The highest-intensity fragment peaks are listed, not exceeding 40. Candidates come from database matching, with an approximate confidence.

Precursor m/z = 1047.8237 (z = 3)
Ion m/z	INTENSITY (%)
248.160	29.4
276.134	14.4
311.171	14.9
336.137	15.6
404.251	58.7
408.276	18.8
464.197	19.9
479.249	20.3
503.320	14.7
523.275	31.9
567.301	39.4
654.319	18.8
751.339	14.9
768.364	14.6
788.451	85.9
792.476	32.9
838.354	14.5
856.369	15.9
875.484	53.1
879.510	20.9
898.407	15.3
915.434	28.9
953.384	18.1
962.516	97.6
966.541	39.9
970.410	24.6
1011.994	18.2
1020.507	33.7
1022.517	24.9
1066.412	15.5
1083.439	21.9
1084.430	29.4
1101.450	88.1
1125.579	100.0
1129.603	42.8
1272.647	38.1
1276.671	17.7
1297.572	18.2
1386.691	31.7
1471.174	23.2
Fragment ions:
ion	m/z
y2	248.16
int. FQ	276.13
int. PVN	311.17
b3	336.14
y4	404.25
b4	464.20
y5	503.32
int. PVNTNQ	654.32
y8	788.45
b8-H2O	838.35
b8	856.37
y9	875.48
b9-NH3	953.38
y10	962.52
b9	970.41
y19-NH3++	1011.99
y19++	1020.51
b10-H2O	1083.44
b10-NH3	1084.43
b10	1101.45
y11	1125.58
y12	1272.65
b12	1297.57
y13	1386.69
Peptide call: MGFQTSGFNMPVNTNQNFYSSPSTVGVTK picked at isotope +1 0.90
Formula: C137H206N36O45S2 | Monoisotopic mass: 3139.4379 Da | Backbone bonds with an ion: 15 of 28 | Source protein: SCY1-like protein 2 (SCYL2, Q6P3W7) | Protein's organism: Homo sapiens | Precursor neutral mass: 3140.449 Da (M+1 peak) | Order taken from the database: M1-F3, T5-F8, P11-V12, N13-Q16, P22-T24, G26-V27, T28-K29

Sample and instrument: This one is from Homo sapiens. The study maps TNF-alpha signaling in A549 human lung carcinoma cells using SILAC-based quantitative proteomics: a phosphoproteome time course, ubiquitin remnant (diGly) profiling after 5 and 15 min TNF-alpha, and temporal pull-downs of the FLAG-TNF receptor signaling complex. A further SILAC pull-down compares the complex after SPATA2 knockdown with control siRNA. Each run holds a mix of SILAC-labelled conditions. The sample: strain: A549; material: cells; treatment: TNF-alpha; extract: FLAG-TNF receptor complex pull-down, in-gel digestion; method: SILAC labelling; fraction: 3. The fragments were produced by HCD.